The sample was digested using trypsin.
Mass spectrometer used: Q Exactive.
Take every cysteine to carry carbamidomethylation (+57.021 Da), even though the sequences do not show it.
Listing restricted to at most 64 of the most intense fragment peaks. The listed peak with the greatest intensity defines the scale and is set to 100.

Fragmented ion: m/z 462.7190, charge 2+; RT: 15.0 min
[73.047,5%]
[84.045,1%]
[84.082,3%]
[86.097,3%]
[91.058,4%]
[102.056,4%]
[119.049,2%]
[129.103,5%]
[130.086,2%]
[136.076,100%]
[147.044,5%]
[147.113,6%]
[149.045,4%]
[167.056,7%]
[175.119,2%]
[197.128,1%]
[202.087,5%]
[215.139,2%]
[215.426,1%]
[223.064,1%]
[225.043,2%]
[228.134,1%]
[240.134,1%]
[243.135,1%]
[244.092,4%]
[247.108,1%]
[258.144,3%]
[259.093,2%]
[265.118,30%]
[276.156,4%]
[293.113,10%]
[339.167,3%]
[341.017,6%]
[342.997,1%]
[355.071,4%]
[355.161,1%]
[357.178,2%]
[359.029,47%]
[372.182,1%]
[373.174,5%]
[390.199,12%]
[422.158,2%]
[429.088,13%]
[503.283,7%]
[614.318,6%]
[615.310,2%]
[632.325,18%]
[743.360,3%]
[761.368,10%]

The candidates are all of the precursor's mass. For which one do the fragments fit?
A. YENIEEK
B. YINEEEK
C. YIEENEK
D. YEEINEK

D fits best.

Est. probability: 99%
Peak identities: y1 = 147.113 | y2 = 276.156 | y3 = 390.199 | y4 = 503.283 | y5 = 632.325 | y6 = 761.368 | b2 = 293.113 | b3 = 422.158 | y1-H2O = 129.103 | y1-NH3 = 130.086 | y2-H2O = 258.144 | y3-NH3 = 373.174 | y5-H2O = 614.318 | y6-H2O = 743.360 | a2 = 265.118 | int. EI-CO = 215.139 | int. IN = 228.134 | int. EI = 243.135 | int. NE = 244.092 | int. EE = 259.093 | int. EIN-H2O = 339.167 | int. EIN = 357.178 | immonium E-H2O = 84.045 | immonium K-NH3 = 84.082 | immonium L/I = 86.097 | immonium E = 102.056 | immonium Y = 136.076